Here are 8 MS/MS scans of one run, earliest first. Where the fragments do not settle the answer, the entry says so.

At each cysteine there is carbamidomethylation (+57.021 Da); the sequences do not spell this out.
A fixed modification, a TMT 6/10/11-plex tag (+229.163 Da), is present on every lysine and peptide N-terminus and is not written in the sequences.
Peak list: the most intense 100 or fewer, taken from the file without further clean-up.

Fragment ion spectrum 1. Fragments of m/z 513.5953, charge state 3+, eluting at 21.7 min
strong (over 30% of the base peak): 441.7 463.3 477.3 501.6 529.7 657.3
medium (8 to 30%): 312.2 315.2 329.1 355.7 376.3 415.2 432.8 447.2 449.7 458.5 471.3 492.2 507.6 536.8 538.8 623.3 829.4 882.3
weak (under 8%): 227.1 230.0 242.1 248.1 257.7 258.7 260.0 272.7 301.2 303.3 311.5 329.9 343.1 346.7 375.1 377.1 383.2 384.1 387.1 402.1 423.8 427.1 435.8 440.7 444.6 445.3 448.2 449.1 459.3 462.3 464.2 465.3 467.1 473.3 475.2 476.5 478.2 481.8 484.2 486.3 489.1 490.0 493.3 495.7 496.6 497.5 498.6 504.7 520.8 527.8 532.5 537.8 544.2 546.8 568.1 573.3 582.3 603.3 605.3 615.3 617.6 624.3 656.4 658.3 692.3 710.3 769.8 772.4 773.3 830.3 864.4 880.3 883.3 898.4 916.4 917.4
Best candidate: GCPLN(deam)GSCSK (0.98)
Chemical formula: C57[13C]8H109N15[15N]2O21S2
Mass error: +0.4 ppm
Taxon: Homo sapiens
Order not shown by the fragments: G1-C2, P3-L4
Identified fragments: 463.3: y2, 657.3: b4, 441.7: y6^2, 529.7: b8-H2O^2, 458.5: b7^2, 432.8: y6-H2O^2, 623.3: y3, 329.1: b4^2, 312.2: y3^2, 376.3: y1, 355.7: y4^2, 829.4: b6, 447.2: b2, 507.6: prec-H2O^3, 449.7: b7-H2O^2, 882.3: y6, 415.2: b6^2, 538.8: b8^2, 916.4: b7, 582.3: b9^2, 898.4: b7-H2O, 710.3: y4, 658.3: b4 iso1, 384.1: y5^2, 546.8: y8^2, 772.4: b5, 464.2: y2 iso1, 377.1: y1 iso1, 830.3: b6 iso1, 448.2: b2 iso1, 624.3: y3 iso1, 773.3: b5 iso1, 883.3: y6 iso1, 917.4: b7 iso1

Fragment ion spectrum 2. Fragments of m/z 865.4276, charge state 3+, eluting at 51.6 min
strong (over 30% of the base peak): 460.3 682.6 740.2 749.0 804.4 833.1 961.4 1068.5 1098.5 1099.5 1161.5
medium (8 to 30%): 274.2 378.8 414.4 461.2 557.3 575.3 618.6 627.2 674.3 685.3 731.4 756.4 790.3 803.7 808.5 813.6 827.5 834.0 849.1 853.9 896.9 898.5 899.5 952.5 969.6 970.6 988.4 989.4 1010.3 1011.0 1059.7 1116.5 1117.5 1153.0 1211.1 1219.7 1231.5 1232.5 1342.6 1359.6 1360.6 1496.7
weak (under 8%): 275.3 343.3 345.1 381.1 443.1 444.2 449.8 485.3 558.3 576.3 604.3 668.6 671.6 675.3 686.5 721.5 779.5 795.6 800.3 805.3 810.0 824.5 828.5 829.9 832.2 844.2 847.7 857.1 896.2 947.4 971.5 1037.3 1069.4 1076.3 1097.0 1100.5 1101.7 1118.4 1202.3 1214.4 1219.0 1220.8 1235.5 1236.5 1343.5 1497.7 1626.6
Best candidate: DVLQAAAAEHQDQGQEVN(deam)GEVR (0.99)
Chemical formula: C104[13C]4H173N32[15N]O41
Mass error: +1.5 ppm
Taxon: Homo sapiens
Order not shown by the fragments: G14-Q15, G19-E20, V21-R22
Identified fragments: 1068.5: b18^2, 740.2: b12^2, 749.0: y13^2, 961.4: b16^2, 1098.5: b9, 682.6: b11^2, 460.3: y4, 1161.5: b20^2, 1231.5: y11, 618.6: b10^2, 1116.5: y10, 988.4: y9, 898.5: b7, 827.5: b6, 1232.5: y11 iso1, 1117.5: y10 iso1, 378.8: b5^2, 674.3: y6, 575.3: y5, 849.1: y15^2, 896.9: b15^2, 756.4: b5, 969.6: b8, 1359.6: y12, 731.4: b12-NH3^2 or b12-H2O^2, 414.4: b6^2, 899.5: b7 iso1, 989.4: y9 iso1, 461.2: y4 iso1, 274.2: y2, 685.3: b4, 1496.7: y13, 1342.6: y12-NH3, 557.3: b3, 1010.3: b17^2 or y19-H2O^2, 813.6: y14^2, 345.1: b1, 1343.5: y12-NH3 iso1, 675.3: y6 iso1, 1497.7: y13 iso1, 444.2: b2, 828.5: b6 iso1, 576.3: y5 iso1

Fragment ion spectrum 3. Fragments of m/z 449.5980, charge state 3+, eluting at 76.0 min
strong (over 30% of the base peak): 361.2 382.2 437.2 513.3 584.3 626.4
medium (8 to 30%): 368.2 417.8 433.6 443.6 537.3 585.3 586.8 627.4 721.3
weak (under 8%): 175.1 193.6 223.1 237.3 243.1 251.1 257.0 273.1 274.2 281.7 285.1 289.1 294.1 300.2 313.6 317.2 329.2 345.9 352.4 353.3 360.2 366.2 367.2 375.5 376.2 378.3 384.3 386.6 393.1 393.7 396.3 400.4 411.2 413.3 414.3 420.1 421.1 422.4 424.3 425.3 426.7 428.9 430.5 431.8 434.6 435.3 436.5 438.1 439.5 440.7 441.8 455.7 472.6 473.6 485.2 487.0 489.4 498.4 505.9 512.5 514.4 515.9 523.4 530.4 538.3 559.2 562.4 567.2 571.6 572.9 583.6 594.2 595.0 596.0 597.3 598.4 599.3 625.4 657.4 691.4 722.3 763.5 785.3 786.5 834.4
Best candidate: SPVLHFYVR (0.99)
Chemical formula: C62[13C]4H100N15[15N]O14
Mass error: +0.9 ppm
Taxon: Homo sapiens
Order not shown by the fragments: P2-V3
Identified fragments: 626.4: b4, 584.3: y4, 361.2: y5^2, 382.2: b5^2, 513.3: b3, 437.2: y3, 721.3: y5, 585.3: y4 iso1, 417.8: y6^2, 627.4: b4 iso1, 537.3: b7^2, 443.6: prec-H2O^3, 586.8: b8^2, 438.1: y3 iso1, 515.9: y8^2, 455.7: b6^2, 317.2: b1, 722.3: y5 iso1, 175.1: y1, 485.2: a3, 834.4: y6, 274.2: y2, 514.4: b3 iso1

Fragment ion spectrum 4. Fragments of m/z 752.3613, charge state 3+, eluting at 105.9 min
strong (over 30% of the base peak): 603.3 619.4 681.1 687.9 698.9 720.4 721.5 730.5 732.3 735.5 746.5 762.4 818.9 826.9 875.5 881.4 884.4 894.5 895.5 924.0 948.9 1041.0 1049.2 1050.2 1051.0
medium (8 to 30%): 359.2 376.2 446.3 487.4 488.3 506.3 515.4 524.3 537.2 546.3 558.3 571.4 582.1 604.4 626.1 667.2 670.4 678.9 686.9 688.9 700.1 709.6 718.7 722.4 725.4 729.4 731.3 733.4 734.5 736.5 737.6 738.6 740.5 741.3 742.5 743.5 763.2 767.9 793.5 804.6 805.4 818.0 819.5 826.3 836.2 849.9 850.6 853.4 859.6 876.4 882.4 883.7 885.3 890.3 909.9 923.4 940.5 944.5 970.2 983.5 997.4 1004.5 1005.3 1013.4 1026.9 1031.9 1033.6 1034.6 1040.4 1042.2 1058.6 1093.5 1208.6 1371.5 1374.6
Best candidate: SGLAYCPN(deam)DYHQLFSPR (0.95)
Chemical formula: C98[13C]4H148N25[15N]O30S
Mass error: -2.6 ppm
Taxon: Homo sapiens
Order not shown by the fragments: G2-L3, P7-N8, H11-Q12, S15-P16
Identified fragments: 687.9: y11^2, 948.9: b14^2, 884.4: y7, 881.4: b6, 1041.0: b16^2, 619.4: y5, 818.9: b12^2, 746.5: prec-H2O^3, 875.5: b13^2, 1208.6: b9, 558.3: b4, 1374.6: y11, 524.3: y8^2, 506.3: y4, 729.4: y6-H2O, 359.2: y3, 582.1: y9^2, 1371.5: b10, 488.3: y4-H2O, 1093.5: b8, 487.4: b3, 970.2: y16^2, 767.9: y12^2, 885.3: y7 iso1, 882.4: b6 iso1

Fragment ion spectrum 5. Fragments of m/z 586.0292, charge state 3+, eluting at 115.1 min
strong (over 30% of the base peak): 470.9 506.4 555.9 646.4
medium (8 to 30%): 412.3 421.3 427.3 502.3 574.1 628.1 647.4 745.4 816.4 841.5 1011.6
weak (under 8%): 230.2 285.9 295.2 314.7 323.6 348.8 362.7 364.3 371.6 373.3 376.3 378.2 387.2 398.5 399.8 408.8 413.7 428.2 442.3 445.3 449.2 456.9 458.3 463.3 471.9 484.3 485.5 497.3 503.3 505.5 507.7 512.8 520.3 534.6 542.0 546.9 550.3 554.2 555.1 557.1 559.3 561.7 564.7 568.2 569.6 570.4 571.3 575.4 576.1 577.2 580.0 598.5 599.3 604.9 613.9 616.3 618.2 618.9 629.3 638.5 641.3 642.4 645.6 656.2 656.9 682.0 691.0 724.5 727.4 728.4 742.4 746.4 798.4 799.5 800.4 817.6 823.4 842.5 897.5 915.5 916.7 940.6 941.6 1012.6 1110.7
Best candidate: no confident match

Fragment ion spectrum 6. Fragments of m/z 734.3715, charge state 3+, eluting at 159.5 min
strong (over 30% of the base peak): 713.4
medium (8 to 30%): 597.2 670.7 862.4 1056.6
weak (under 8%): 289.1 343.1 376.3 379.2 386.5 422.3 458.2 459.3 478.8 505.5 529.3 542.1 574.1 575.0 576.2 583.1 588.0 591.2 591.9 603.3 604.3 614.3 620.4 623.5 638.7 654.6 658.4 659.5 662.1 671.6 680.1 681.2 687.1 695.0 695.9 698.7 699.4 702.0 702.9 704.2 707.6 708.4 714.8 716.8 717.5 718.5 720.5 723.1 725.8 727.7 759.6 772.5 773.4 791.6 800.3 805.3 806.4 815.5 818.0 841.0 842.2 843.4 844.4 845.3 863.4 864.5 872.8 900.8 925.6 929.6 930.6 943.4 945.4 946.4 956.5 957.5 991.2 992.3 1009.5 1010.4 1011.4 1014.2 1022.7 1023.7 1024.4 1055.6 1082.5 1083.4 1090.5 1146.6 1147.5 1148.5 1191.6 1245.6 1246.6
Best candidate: LDAENAIVHM(ox)GGQW(diox)LGGR (0.80)
Identified fragments: 597.2: b9^2, 670.7: b10^2, 862.4: y8, 574.1: y10^2, 1055.6: b8, 843.4: b6, 956.5: b7, 1009.5: y9, 623.5: y11^2, 1146.6: y10, 458.2: b2, 603.3: y5-NH3, 658.4: b4, 604.3: y5-NH3 iso1, 459.3: b2 iso1

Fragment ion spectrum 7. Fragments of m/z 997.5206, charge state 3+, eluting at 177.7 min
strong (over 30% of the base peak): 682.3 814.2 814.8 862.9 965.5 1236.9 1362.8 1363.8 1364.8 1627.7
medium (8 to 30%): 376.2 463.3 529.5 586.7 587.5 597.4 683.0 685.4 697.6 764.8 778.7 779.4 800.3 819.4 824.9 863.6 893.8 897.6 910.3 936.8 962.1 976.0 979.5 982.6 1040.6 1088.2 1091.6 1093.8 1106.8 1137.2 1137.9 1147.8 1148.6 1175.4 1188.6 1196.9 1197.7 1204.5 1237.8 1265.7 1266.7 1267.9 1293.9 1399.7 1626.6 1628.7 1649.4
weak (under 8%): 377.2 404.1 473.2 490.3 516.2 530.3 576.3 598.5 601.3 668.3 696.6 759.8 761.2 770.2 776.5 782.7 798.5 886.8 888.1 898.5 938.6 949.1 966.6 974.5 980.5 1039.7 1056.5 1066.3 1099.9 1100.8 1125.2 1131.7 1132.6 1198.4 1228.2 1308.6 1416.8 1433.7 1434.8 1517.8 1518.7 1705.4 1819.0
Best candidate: RGELPCDDYGYAPPETEIVPLVLR with an M+2 precursor (0.99)
Chemical formula: C131[13C]4H211N32[15N]O41S
Taxon: Homo sapiens
Order not shown by the fragments: R1-L4, P5-D7, Y9-Y11, P14-E15, E17-I18, P20-R24
Identified fragments: 682.3: y12^2, 814.2: b12^2, 862.9: b13^2, 1362.8: y12, 778.7: b11^2, 529.5: b7^2, 1626.6: b12, 597.4: y5, 586.7: b8^2, 1265.7: y11, 1040.6: b7-NH3, 1196.9: b19^2, 685.4: b4, 1434.8: y13 iso1, 696.6: y6, 1433.7: y13, 938.6: y8, 598.5: y5 iso1, 1039.7: y9, 1416.8: y13-NH3

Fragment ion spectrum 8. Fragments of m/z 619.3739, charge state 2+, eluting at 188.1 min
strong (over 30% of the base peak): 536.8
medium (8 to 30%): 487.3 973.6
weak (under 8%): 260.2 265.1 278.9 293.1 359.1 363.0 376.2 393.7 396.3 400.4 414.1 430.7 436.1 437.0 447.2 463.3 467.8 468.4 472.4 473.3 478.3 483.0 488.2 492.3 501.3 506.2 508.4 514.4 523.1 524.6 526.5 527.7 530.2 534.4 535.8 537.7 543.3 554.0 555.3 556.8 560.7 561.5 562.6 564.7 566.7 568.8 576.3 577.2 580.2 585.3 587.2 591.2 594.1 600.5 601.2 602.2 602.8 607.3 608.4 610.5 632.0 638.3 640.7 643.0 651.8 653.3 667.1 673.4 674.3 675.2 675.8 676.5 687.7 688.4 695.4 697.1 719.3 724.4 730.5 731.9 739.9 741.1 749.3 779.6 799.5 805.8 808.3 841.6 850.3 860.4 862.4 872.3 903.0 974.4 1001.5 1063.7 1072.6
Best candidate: SLLGPYLVF (0.85)
Chemical formula: C59[13C]4H97N10[15N]O14
Mass error: +0.9 ppm
Taxon: Homo sapiens
Cleavage: one end was not made by the enzyme
Order not shown by the fragments: S1-L3, G4-L7, V8-F9
Identified fragments: 487.3: b7^2, 973.6: b7, 610.5: prec-H2O^2, 543.3: b3, 974.4: b7 iso1

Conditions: The biological source of the sample is Homo sapiens. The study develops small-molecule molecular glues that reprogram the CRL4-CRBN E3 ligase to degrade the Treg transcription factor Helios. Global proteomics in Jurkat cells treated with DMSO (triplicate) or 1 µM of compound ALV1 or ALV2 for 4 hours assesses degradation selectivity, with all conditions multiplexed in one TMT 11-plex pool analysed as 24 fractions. Sample conditions: run type: fraction series; strain: Jurkat; material: cells; health: T-cell acute lymphoblastic leukemia cell line; time: 4 hours; tmt channels: vehicle (DMSO) x3, ALV1 1 µM, ALV2 1 µM; fraction: 2. The proteins underwent trypsin digestion. Instrument = Orbitrap Fusion Lumos; fragmentation = CID. Fragment m/z values are accurate only to about 0.5.